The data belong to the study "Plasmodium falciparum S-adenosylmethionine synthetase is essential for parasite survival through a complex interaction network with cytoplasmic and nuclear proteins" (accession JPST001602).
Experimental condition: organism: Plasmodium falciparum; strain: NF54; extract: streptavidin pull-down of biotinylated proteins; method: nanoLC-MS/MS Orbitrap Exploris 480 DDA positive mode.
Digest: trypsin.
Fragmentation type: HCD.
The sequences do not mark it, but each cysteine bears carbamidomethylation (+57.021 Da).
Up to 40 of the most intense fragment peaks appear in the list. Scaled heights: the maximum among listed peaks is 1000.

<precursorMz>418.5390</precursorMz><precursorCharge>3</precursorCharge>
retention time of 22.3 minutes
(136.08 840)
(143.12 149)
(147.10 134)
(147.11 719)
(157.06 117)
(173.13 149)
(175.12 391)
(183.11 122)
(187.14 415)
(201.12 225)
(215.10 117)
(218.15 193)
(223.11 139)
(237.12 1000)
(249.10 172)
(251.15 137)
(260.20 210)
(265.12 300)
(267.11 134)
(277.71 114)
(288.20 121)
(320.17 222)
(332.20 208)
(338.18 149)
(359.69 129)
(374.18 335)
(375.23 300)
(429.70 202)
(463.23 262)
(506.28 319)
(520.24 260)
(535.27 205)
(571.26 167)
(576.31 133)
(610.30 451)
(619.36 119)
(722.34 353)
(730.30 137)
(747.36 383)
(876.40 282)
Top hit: ITYEHFMNAK
How sure: high
Precursor mass error: +3.3 ppm
Stretches of unproven order: I1-T2
Labelled peaks: 136.08 [imm Y] | 147.11 [y1] | 187.14 [a2] | 201.12 [y2-NH3] | 218.15 [y2] | 237.12 [TY-CO internal] | 249.10 [EH-H2O internal] | 265.12 [TY internal] | 267.11 [EH internal] | 332.20 [y3] | 374.18 [y6++] | 429.70 [y7-H2O++] | 463.23 [y4] | 520.24 [y8++] | 610.30 [y5] | 747.36 [y6] | 876.40 [y7]